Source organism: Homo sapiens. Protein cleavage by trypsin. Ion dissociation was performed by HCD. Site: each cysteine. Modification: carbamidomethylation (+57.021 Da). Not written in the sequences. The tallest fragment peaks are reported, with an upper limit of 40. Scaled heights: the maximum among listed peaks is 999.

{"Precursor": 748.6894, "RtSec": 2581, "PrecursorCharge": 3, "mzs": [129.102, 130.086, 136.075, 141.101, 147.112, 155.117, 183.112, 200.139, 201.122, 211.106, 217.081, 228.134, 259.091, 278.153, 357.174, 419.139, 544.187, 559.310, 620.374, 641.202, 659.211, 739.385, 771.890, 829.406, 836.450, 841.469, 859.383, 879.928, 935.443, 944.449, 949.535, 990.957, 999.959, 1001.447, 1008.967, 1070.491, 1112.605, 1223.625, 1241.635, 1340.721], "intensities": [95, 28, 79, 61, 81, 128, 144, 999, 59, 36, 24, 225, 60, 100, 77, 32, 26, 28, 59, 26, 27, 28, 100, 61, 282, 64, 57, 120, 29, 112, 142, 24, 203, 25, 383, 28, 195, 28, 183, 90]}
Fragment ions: 147.112 = y1, 278.153 = y2, 620.374 = y5, 836.450 = y7, 949.535 = y8, 1112.605 = y9, 1241.635 = y10, 1340.721 = y11, 771.890 = y13^2, 829.406 = y14^2, 879.928 = y15^2, 944.449 = y16^2, 1008.967 = y17^2, 228.134 = b2, 357.174 = b3, 129.102 = y1-H2O, 130.086 = y1-NH3, 1223.625 = y10-H2O, 935.443 = y16-H2O^2, 999.959 = y17-H2O^2, 211.106 = b2-NH3, 200.139 = a2, 183.112 = internal-IS-H2O, 201.122 = internal-IS, 217.081 = internal-TD, 259.091 = internal-EE, 419.139 = internal-TDSD, 136.075 = imm. Y
Call: NIEETDSDVEYISETKIMK
Confidence: 99%
Other possibilities: n/a
Mods: none | Molecular formula: C95H154N22O38S | Precursor error: -2.3 ppm | Bonds covered: 13 of 18 | Precursor neutral mass: 2243.046 Da